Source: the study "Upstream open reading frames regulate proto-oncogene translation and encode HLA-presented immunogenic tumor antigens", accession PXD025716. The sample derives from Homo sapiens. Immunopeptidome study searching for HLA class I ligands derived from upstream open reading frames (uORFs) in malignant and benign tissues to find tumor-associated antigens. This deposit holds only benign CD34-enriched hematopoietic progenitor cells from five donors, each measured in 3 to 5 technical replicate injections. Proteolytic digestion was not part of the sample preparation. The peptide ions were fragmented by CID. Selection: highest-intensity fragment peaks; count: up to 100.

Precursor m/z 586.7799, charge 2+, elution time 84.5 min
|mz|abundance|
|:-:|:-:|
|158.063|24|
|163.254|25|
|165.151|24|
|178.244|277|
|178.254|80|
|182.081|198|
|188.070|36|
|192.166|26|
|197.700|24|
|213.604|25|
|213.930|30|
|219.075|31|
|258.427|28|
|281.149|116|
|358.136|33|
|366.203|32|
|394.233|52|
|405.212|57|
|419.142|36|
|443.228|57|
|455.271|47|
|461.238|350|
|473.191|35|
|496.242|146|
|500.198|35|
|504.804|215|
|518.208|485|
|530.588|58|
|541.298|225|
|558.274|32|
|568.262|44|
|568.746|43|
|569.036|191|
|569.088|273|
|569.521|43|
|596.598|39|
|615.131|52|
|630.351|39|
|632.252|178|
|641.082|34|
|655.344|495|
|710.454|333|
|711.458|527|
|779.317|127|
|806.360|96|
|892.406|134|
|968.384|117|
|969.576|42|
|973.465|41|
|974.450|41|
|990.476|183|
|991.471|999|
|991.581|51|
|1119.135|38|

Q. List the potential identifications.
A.
  SSDEVNFLVY: 99%

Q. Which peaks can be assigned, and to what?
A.
* 182.081 = y1
* 281.149 = y2
* 394.233 = y3
* 541.298 = y4
* 655.344 = y5
* 419.142 = b4
* 518.208 = b5
* 632.252 = b6
* 779.317 = b7
* 892.406 = b8
* 991.471 = b9
* 500.198 = b5-H2O
* 973.465 = b9-H2O
* 974.450 = b9-NH3